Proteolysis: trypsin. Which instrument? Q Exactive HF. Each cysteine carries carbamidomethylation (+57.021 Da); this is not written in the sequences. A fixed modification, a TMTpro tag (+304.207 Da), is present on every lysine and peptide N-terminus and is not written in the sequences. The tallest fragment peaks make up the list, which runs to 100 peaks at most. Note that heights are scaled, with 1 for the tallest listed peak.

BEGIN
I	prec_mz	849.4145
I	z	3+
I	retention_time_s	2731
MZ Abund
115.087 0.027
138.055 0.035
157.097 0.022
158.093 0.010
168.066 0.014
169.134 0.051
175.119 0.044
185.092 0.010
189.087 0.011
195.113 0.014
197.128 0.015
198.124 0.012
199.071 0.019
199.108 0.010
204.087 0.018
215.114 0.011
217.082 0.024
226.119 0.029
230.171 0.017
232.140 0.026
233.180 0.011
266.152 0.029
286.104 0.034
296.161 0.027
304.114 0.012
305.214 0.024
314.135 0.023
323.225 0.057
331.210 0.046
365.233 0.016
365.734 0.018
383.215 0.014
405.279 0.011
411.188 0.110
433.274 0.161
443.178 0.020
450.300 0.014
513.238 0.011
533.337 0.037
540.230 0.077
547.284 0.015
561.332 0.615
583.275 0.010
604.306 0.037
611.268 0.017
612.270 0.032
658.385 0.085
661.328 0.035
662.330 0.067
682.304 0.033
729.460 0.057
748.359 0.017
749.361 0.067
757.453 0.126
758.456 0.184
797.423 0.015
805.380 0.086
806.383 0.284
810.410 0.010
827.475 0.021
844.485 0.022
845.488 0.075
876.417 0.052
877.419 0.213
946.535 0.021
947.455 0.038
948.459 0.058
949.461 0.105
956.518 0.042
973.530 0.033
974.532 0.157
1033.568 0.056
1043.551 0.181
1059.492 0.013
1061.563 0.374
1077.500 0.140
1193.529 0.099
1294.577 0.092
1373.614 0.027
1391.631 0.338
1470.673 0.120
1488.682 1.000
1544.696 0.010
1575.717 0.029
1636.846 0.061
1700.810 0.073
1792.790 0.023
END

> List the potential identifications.
QQPVSESPPTDEAAGSGGSEVGR 99%

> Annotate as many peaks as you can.
158.093: y(1)-NH3 | 175.119: y(1) | 215.114: y(2)-NH3 | 232.140: y(2) | 286.104: internal-SES-H2O | 296.161: internal-PPT | 304.114: internal-SES | 305.214: whole tag | 314.135: internal-ESP | 331.210: y(3) | 405.279: a(1) | 411.188: internal-ESPP | 433.274: b(1) | 443.178: internal-PTDE | 533.337: a(2) | 540.230: internal-PPTDE | 547.284: y(5) | 561.332: b(2) | 604.306: y(6) | 611.268: internal-PPTDEA | 658.385: b(3) | 661.328: y(7) | 729.460: a(4) | 748.359: y(8) | 757.453: b(4) | 805.380: y(9) | 844.485: b(5) | 876.417: y(10) | 947.455: y(11) | 973.530: b(6)

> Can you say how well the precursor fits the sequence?
Compared with the calculated m/z (849.4145), the error amounts to 0.0 ppm.

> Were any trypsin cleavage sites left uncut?
It has none.

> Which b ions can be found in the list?
b1, b2, b3, b4, b5 and b6.

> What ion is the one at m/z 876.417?
The m/z 876.417 peak is y(10), meaning the last 10 residues (AGSGGSEVGR), charge 1+.